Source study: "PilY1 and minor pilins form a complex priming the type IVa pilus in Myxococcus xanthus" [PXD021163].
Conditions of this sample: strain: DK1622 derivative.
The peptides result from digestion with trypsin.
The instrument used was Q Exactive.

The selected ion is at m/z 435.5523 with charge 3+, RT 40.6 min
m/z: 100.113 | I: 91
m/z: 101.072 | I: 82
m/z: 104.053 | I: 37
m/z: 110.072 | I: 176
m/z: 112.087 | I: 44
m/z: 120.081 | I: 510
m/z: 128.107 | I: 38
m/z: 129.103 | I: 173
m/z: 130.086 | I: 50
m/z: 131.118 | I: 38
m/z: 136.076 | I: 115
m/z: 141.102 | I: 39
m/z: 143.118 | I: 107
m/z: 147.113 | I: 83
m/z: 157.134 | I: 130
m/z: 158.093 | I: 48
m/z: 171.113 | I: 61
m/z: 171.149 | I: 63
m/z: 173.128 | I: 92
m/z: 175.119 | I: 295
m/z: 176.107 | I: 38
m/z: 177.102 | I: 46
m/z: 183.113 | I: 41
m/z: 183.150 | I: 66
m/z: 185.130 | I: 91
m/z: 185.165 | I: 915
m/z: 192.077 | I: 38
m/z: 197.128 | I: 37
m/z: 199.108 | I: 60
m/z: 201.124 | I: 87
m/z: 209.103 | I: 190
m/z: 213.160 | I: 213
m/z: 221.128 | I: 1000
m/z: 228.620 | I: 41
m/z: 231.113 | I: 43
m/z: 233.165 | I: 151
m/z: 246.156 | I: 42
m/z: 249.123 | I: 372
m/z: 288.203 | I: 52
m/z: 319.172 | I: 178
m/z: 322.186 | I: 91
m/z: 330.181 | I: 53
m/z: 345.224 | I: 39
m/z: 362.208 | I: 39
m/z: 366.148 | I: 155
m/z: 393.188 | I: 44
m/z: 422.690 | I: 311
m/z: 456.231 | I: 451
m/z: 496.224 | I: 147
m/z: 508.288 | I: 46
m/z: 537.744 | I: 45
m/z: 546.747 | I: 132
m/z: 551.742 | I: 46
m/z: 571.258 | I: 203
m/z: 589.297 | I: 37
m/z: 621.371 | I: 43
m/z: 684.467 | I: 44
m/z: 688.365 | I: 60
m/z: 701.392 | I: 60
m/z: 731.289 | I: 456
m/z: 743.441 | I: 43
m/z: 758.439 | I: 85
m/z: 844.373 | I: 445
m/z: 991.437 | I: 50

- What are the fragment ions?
  internal-TF-CO at 221.13 | a2 at 185.17 | imm F at 120.08 | y6 at 731.29 | y4 at 456.23 | y7 at 844.37 | internal-TF at 249.12 | y7++ at 422.69 | y1 at 175.12 | b2 at 213.16 | y5 at 571.26 | y3 at 319.17 | imm H at 110.07 | y6++ at 366.15 | y8++ at 496.22 | y9++ at 546.75 | internal-VT-CO at 173.13 | internal-VT at 201.12 | y8 at 991.44 | y1-NH3 at 158.09 | y9-H2O++ at 537.74 | imm R-NH3 at 112.09 | internal-TF-H2O at 231.11 | internal-VT-H2O at 183.11 | y4++ at 228.62 | internal-TFL at 362.21

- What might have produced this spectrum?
  IVTFLC(+57.02)DHGSR
Posterior probability: 0.99